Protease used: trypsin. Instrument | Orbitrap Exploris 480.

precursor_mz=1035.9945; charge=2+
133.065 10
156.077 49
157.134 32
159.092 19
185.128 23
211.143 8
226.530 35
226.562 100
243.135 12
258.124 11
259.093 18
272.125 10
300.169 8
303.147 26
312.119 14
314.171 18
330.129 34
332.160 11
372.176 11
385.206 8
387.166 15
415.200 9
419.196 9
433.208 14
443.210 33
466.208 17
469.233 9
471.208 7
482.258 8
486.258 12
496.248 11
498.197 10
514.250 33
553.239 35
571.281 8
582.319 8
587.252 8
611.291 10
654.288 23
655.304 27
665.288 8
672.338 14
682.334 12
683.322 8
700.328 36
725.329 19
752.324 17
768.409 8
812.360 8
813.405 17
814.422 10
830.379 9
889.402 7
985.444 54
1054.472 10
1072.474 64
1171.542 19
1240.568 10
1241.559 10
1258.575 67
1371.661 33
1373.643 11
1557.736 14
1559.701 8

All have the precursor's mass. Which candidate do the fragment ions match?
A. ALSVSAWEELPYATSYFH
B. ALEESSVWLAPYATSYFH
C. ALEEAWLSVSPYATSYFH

Candidate C. Tally of matched b and y ions: 8 for A, 10 for B and 18 for C.

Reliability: firm, 99%
Ion assignments:
156.077  y1
157.134  a2
159.092  immonium W
185.128  b2
243.135  internal-LE
258.124  internal-AW
259.093  internal-EE
300.169  internal-WL
303.147  y2
312.119  internal-EEA-18
314.171  b3
330.129  internal-EEA
332.160  internal-PYA
372.176  internal-LEE
387.166  internal-EAW
433.208  internal-PYAT
443.210  b4
466.208  y3
486.258  a5
514.250  b5
553.239  y4
654.288  y5
672.338  a6
700.328  b6
725.329  y6
813.405  b7
985.444  y8
1054.472  y9-18
1072.474  y9
1171.542  y10
1240.568  y11-18
1258.575  y11
1371.661  y12
1557.736  y13